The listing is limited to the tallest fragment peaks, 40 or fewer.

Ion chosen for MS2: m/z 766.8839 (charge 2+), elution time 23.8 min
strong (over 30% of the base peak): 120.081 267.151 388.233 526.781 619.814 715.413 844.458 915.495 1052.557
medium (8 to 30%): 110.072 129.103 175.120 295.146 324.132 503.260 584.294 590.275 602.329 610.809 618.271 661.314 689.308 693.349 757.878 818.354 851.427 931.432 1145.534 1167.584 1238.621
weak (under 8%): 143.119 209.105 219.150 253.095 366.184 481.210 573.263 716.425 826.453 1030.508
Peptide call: FFADHAELVDAAAR
Conf.: confident
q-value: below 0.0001
Residues the ladder does not order: none
Matched peaks: 175.120: y1, 388.233: y4, 503.260: y5, 602.329: y6, 715.413: y7, 844.458: y8, 915.495: y9, 1052.557: y10, 526.781: y10^2, 1167.584: y11, 584.294: y11^2, 1238.621: y12, 619.814: y12^2, 693.349: y13^2, 295.146: b2, 366.184: b3, 481.210: b4, 618.271: b5, 689.308: b6, 818.354: b7, 931.432: b8, 1030.508: b9, 1145.534: b10, 826.453: y8-H2O, 610.809: y12-H2O^2, 267.151: a2, 590.275: a5, 661.314: a6, 757.878: prec-H2O^2, 209.105: internal HA, 253.095: internal DH, 324.132: internal ADH, 110.072: immonium H, 120.081: immonium F

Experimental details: Conditions of this sample: material: cells; genotype: wild type; treatment: electron donor: ethanol; dose: 20 mM; medium: sulfate basal medium with cobalt and vitamin B12; time: mid-exponential phase. Digestion enzyme: trypsin. MS/MS on Orbitrap Exploris 480, fragmentation by HCD.